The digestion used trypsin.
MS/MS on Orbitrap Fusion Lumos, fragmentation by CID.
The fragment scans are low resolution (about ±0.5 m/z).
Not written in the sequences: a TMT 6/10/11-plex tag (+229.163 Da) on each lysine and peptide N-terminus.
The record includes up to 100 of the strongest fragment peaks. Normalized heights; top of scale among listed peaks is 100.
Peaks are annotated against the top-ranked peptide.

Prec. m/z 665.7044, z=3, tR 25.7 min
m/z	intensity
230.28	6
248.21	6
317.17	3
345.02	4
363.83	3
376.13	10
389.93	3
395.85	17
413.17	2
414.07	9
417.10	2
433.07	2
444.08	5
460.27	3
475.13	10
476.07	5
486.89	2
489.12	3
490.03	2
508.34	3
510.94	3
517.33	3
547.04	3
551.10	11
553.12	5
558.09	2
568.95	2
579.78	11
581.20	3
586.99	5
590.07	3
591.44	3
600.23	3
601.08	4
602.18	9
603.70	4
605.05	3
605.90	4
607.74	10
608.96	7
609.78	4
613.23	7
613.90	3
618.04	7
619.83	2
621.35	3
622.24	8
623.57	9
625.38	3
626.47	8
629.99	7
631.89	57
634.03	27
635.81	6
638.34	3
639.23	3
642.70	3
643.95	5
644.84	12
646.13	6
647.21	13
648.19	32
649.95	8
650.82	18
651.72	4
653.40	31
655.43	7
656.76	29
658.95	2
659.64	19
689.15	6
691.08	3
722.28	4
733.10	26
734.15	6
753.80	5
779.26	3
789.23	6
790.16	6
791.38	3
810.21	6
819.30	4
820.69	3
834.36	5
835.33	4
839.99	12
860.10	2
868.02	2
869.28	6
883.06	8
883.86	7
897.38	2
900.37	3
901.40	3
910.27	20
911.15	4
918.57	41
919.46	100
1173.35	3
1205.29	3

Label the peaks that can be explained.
{"919.46": "y4", "631.89": "y7 2+ or b10 2+", "733.10": "b5", "659.64": "p-H2O 3+", "395.85": "y3 2+", "839.99": "y11 2+", "376.13": "y1", "618.04": "b4", "734.15": "b5 M+1", "834.36": "b6", "1205.29": "b9", "317.17": "b1", "489.12": "b3"}

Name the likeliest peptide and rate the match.
STAEDTQNEGKK - 99%

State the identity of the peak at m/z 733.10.
What appears at m/z 733.10 is b5, namely the first 5 residues (STAED), charge 1+.

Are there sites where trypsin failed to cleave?
1: after K11.

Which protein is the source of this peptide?
Translation initiation factor IF-3, mitochondrial (MTIF3, Q9H2K0), residues 56 to 67.